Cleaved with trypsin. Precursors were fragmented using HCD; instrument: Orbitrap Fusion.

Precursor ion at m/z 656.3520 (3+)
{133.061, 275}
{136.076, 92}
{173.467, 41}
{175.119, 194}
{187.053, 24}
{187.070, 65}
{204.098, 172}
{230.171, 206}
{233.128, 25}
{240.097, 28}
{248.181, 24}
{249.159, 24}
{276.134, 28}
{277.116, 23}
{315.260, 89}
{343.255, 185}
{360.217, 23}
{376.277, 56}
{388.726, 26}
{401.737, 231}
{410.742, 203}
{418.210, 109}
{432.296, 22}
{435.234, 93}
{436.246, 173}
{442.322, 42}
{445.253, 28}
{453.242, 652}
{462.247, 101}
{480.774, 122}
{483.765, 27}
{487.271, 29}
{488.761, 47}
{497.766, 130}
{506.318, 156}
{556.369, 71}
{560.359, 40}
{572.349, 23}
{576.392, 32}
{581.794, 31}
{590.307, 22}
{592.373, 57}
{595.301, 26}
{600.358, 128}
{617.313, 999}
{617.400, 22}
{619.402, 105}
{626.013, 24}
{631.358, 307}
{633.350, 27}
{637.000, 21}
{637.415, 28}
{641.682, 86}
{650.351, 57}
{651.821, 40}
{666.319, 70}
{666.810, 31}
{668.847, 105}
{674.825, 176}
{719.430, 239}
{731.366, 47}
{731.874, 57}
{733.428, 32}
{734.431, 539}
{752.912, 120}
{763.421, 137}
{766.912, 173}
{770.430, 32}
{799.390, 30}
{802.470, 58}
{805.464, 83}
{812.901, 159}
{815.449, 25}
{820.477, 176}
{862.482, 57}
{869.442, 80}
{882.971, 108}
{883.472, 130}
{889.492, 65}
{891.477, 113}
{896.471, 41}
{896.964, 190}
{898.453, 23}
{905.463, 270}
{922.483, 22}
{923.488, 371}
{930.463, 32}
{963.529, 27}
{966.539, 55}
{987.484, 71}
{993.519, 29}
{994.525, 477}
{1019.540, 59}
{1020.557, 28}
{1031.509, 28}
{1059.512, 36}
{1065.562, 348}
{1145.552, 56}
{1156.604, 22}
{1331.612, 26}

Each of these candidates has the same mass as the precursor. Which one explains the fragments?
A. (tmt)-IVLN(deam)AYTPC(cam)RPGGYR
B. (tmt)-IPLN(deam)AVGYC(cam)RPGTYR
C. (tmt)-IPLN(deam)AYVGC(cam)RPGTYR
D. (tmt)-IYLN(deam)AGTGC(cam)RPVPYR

The answer is D. Series b and y, matched ions: 6 for A, 5 for B, 5 for C and 19 for D.

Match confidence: high
Assignments: imm. Y = 136.076 | y1 = 175.119 | intact tag = 230.171 | a1 = 315.260 | b1 = 343.255 | y3-NH3 = 418.210 | y3 = 435.234 | b2 = 506.318 | y10++ = 581.794 | y11++ = 617.313 | b3 = 619.402 | y5 = 631.358 | parent-H2O+++ = 650.351 | y12-NH3++ = 666.319 | b10++ = 668.847 | y12++ = 674.825 | y13++ = 731.366 | y13++ iso1 = 731.874 | b4 = 734.431 | b12++ = 766.912 | y6-NH3 = 770.430 | b5 = 805.464 | y14++ = 812.901 | b6 = 862.482 | b14++ = 896.964 | y7-NH3 = 930.463 | b7 = 963.529 | y8-NH3 = 987.484 | b8 = 1020.557 | y10-NH3 = 1145.552 | y12-NH3 = 1331.612